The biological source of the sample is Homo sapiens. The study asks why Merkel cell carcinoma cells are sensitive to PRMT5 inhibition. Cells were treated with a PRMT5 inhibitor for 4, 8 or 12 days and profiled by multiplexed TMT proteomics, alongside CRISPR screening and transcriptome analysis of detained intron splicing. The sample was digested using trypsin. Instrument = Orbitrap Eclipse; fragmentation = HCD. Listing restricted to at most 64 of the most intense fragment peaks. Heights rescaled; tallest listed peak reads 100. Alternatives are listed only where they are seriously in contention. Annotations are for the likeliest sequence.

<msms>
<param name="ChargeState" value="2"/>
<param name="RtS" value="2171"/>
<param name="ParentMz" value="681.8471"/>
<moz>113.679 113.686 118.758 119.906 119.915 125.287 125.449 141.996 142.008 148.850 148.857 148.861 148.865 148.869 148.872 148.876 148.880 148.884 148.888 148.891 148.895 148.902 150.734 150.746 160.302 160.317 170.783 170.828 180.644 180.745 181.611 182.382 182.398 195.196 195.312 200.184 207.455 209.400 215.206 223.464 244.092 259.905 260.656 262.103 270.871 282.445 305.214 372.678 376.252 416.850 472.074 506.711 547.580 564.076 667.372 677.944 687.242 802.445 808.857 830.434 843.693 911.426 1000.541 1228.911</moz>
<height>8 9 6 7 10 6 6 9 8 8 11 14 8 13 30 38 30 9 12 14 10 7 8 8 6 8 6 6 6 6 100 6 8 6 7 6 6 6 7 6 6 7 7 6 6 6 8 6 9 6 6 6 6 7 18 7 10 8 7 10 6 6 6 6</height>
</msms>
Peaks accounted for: y2-H2O 244.092 | y2 262.103 | tag ion 305.214 | b1 376.252 | b4 667.372 | a5 802.445 | b5 830.434 | b7 1000.541
Sequences that fit:
  [TMTpro]-AFSGYLGTDQ	0.70
Precursor neutral mass: 1361.680 Da